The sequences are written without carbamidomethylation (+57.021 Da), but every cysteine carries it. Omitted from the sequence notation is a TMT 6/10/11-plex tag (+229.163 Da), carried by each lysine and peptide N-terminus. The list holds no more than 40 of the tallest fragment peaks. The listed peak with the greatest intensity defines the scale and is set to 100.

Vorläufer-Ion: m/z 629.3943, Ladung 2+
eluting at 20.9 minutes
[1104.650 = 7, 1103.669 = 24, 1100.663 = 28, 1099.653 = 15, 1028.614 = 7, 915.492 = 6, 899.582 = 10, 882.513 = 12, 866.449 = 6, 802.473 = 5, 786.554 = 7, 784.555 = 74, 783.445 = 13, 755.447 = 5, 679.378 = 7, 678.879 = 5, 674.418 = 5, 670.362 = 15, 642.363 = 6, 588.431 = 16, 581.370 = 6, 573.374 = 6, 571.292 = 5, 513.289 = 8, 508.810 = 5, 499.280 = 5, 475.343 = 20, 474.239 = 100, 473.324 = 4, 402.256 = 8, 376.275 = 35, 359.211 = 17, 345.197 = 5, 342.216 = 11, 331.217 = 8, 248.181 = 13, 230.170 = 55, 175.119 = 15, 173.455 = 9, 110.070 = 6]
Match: EDPVIVK
How sure: almost certain, 99%
Modifications: only the fixed ones
Error: -0.4 ppm
Share of listed intensity explained: 64%
Bonds covered: 6 of 6
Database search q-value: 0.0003
Precursor neutral mass: 1256.774 Da
Residues the ladder does not order: none
Marked peaks:
- 376.275: y1
- 475.343: y2
- 588.431: y3
- 784.555: y5
- 899.582: y6
- 359.211: b1
- 474.239: b2
- 571.292: b3
- 670.362: b4
- 783.445: b5
- 882.513: b6
- 331.217: a1
- 642.363: a4
- 755.447: a5
- 230.170: tag ion

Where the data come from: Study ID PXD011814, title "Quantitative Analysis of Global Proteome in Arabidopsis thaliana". Sampled organism(s): Arabidopsis thaliana. The sample: material: seedling. Digestion: trypsin. Spectra from Q Exactive, fragmentation method HCD.